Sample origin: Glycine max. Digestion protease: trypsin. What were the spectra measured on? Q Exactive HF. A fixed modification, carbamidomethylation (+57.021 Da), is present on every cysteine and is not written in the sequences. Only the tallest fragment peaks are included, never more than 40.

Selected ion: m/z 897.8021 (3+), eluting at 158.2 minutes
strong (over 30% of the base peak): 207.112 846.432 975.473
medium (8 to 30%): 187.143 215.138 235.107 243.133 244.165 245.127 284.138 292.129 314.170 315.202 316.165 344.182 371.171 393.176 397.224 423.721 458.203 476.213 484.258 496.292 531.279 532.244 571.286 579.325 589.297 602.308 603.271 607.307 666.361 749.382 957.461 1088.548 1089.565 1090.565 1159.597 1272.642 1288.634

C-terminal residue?
It is lysine (K).

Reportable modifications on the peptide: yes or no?
Nope.

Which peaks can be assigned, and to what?
244.165 y2; 315.202 y3; 531.279 y5; 602.308 y6; 749.382 y7; 846.432 y8; 423.721 y8++; 975.473 y9; 1088.548 y10; 1159.597 y11; 1288.634 y12; 235.107 b2; 292.129 b3; 393.176 b4; 607.307 b6; 1090.565 b10; 957.461 y9-H2O; 476.213 b5-H2O; 589.297 b6-H2O; 207.112 a2; 187.143 int. TI-CO; 215.138 int. TI; 243.133 int. LE; 245.127 int. PF; 284.138 int. PW; 314.170 int. LEA; 316.165 int. PFA; 344.182 int. TLE; 371.171 int. SPW; 397.224 int. PWI; 484.258 int. ISPW; 496.292 int. PWIV

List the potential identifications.
1. SFGTTISPWIVTLEALEPFASEAPK [very strong, 99%]

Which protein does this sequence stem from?
Fumarylacetoacetase (LOC100817986, I1KZY9), residues 259 to 283 (other genes whose proteins hold it: 2).